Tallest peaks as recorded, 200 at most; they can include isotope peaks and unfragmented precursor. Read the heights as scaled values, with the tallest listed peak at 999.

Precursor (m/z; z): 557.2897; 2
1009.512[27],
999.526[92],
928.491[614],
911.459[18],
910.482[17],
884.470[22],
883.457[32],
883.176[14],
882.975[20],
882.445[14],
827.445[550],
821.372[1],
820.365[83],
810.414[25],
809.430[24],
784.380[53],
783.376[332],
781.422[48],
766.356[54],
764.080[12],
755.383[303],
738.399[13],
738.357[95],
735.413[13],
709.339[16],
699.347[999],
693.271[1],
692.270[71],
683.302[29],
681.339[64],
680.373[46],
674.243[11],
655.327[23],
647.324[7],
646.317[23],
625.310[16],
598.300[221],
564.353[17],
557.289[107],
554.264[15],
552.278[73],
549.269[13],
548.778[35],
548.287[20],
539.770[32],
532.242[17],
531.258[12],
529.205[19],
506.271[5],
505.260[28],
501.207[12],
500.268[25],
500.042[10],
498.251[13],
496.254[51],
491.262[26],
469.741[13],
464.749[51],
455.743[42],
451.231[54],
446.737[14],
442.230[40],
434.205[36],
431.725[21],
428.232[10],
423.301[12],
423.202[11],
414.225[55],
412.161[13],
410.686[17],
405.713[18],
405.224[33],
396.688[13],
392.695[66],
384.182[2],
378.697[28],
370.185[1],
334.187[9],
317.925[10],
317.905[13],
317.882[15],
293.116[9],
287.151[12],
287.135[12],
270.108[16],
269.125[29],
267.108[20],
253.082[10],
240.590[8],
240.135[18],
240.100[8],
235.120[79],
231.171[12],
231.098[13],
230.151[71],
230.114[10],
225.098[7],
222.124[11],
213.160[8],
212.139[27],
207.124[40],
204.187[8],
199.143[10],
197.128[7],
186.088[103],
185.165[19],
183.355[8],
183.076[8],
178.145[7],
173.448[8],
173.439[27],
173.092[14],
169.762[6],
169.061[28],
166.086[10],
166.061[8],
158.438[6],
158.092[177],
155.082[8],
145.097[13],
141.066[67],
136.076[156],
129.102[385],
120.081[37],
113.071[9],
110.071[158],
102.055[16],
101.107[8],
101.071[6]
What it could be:
1) NATKTFREF	99%
PTMs: none; Share of listed intensity explained: 54%; Cleavages seen: 7 of 8; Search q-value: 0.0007; Protein match: Nucleoside diphosphate kinase homolog 7 (NME7, Q9Y5B8); Location: 316-324; Observed mass: 1112.565 Da
Marked peaks:
- y1+, 166.09
- y3+, 451.23
- y4+, 598.30
- y5+, 699.35
- y6+, 827.45
- y6++, 414.23
- y7+, 928.49
- y7++, 464.75
- y8+, 999.53
- y8++, 500.27
- b2+, 186.09
- b3+, 287.14
- y3-NH3+, 434.21
- y5-H2O+, 681.34
- y6-H2O+, 809.43
- y6-NH3+, 810.41
- y6-H2O++, 405.22
- y6-NH3++, 405.71
- y7-H2O+, 910.48
- y7-NH3+, 911.46
- y7-H2O++, 455.74
- y8-H2O++, 491.26
- b2-NH3+, 169.06
- b3-H2O+, 269.13
- b3-NH3+, 270.11
- b6-NH3+, 646.32
- a2+, 158.09
- prec-H2O++, 548.29
- prec-NH3++, 548.78
- prec++, 557.29
- internal AT-CO, 145.10
- internal AT-H2O, 155.08
- internal AT, 173.09
- internal TK-H2O, 212.14
- internal TK, 230.15
- imm K, 101.11
- imm E, 102.06
- imm F, 120.08
- b6-NH3+ 13C, 647.32

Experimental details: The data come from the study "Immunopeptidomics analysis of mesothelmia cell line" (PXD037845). Species of origin: Homo sapiens. Peptides analyzed as is, no protease digest. Which instrument? Orbitrap Fusion.